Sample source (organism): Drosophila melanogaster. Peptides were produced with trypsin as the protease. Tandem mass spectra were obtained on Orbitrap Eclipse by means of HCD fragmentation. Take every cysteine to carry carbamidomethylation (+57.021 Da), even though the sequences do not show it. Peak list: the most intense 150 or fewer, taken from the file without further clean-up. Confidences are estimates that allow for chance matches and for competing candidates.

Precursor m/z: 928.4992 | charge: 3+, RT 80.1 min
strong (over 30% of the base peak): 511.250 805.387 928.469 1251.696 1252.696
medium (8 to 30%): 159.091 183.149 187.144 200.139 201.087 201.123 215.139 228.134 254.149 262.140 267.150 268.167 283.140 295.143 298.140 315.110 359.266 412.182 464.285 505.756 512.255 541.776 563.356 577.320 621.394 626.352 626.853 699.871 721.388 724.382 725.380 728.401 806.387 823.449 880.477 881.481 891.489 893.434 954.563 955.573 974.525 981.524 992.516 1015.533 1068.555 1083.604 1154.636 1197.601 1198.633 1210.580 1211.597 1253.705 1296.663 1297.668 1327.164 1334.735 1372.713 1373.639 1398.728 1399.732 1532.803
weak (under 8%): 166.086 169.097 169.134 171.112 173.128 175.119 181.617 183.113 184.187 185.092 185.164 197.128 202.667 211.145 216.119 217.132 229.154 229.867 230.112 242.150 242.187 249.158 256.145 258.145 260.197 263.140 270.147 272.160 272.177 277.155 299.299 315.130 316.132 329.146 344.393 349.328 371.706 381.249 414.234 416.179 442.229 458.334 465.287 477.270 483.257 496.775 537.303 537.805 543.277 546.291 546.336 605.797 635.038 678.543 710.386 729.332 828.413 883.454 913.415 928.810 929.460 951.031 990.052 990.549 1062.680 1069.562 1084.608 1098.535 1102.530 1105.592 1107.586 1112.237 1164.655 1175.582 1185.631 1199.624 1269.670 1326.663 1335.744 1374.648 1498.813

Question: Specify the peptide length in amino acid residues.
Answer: The peptide is 25 residues long.

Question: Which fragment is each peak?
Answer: y2 at 260.197; y3 at 359.266; y4 at 458.334; y5 at 621.394; y8 at 954.563; y9 at 1083.604; y10 at 1154.636; y11 at 1251.696; y11++ at 626.352; y12 at 1398.728; y12++ at 699.871; y18++ at 990.052; b2 at 295.143; b7 at 805.387; b9 at 1015.533; b11 at 1185.631; y2-H2O at 242.187; y12-CH4SO at 1334.735; y18-NH3++ at 981.524; a2 at 267.150; internal GLT-H2O at 254.149; internal PIG at 268.167; internal GLT at 272.160; internal PGQ at 283.140; internal PAE at 298.140; internal GQE at 315.130; internal M[Oxidation]PA at 316.132; internal PIGL at 381.249; internal PGQE at 412.182; internal PGQEV at 511.250; internal PGQEV M+1 at 512.255; y11++ M+1 at 626.853; b7 M+1 at 806.387; y8 M+1 at 955.573; y18++ M+1 at 990.549; y9 M+1 at 1084.608; y11 M+1 at 1252.696; y11 M+2 at 1253.705; y12-CH4SO M+1 at 1335.744; y12 M+1 at 1399.732

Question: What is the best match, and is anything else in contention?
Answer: FFPGQEVPIGLTVM[Oxidation]PAEGYLYVVLK
Est. probability: 0.99

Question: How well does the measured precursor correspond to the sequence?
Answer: Using the theoretical m/z of 928.4958, one obtains an error of +3.7 ppm.

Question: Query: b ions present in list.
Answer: b2, b7, b9 and b11.

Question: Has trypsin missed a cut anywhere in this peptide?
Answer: Count: 0.

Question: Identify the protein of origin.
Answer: Vitellogenin receptor Yl (yl, P98163), residues 820 to 844; number of other genes with the same peptide: 1.